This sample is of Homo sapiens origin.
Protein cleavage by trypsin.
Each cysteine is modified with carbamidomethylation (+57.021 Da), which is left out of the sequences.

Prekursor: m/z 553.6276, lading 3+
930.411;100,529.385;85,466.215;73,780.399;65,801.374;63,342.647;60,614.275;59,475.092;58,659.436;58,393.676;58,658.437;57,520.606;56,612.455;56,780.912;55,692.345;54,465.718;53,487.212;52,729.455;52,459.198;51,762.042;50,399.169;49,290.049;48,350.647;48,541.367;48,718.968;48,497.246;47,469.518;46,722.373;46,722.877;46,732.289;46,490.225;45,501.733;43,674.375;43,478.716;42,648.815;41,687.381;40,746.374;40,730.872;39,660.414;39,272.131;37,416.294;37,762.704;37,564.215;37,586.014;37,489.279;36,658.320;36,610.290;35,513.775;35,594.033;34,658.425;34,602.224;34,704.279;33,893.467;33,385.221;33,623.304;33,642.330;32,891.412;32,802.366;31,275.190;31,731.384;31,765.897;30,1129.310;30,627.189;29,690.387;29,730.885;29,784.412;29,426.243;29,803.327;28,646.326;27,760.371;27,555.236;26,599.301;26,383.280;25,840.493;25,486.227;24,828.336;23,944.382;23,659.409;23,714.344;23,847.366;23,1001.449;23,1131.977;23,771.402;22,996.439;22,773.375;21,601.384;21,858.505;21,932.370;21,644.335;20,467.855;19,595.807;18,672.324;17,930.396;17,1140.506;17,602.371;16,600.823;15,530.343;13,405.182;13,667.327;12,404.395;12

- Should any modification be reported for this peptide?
  None.

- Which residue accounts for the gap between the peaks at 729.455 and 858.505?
  A difference of 129.050 is observed; it matches glutamate (E), residue mass 129.043.

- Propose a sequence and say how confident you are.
  VVDRDSEEAEIIRK (secure)

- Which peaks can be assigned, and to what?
  416.294 [y3], 465.718 [b8^2], 520.606 [y13^3], 529.385 [y4], 644.335 [a6], 658.425 [y5], 672.324 [b6], 729.455 [y6], 730.872 [y12^2], 771.402 [y13-18^2], 773.375 [a7], 780.399 [y13^2], 801.374 [b7], 840.493 [y7-18], 858.505 [y7], 930.411 [b8], 1001.449 [b9]